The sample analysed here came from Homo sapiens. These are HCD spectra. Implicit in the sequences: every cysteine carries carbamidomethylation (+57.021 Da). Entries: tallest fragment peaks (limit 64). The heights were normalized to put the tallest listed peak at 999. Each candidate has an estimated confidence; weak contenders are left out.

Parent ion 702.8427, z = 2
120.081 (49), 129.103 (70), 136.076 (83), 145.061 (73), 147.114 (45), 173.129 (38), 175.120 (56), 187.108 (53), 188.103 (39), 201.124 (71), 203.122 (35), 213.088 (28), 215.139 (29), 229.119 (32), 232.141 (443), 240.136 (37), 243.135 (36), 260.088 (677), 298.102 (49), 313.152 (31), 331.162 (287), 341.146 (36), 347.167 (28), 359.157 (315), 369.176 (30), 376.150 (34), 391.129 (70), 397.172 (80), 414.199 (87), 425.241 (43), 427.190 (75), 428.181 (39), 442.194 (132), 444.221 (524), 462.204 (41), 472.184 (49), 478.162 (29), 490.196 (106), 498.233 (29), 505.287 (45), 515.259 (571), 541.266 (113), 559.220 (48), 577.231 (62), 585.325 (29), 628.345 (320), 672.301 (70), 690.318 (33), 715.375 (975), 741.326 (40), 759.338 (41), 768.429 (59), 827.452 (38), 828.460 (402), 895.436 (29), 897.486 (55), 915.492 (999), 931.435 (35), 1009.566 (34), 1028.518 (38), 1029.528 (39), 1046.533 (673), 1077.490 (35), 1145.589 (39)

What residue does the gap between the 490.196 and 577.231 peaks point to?
The gap comes to 87.035. The residue that fits is serine (S), residue mass 87.032.

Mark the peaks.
[(145.061, "b2"), (173.129, "SL-CO internal"), (175.120, "y1"), (201.124, "SL internal"), (213.088, "PD internal"), (232.141, "y2"), (260.088, "b3"), (331.162, "a4"), (341.146, "b4-H2O"), (347.167, "y3"), (359.157, "b4"), (427.190, "y4-NH3"), (444.221, "y4"), (462.204, "a5"), (472.184, "b5-H2O"), (490.196, "b5"), (498.233, "y5-NH3"), (515.259, "y5"), (559.220, "b6-H2O"), (577.231, "b6"), (628.345, "y6"), (672.301, "b7-H2O"), (690.318, "b7"), (715.375, "y7"), (759.338, "b8-H2O"), (828.460, "y8"), (897.486, "y9-H2O"), (915.492, "y9"), (1028.518, "y10-H2O"), (1029.528, "y10-H2O iso1"), (1046.533, "y10")]

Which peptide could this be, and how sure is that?
SGDVMSLSLAPDGR - 0.99

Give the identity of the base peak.
The annotation at m/z 915.492 is y9, which stands for the last 9 residues (SLSLAPDGR), charge 1+.

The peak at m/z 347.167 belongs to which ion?
Identity of m/z 347.167: y3 - the last 3 residues (DGR), charge 1+.

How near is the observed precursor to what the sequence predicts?
A theoretical m/z of 702.8430 puts the error at -0.4 ppm.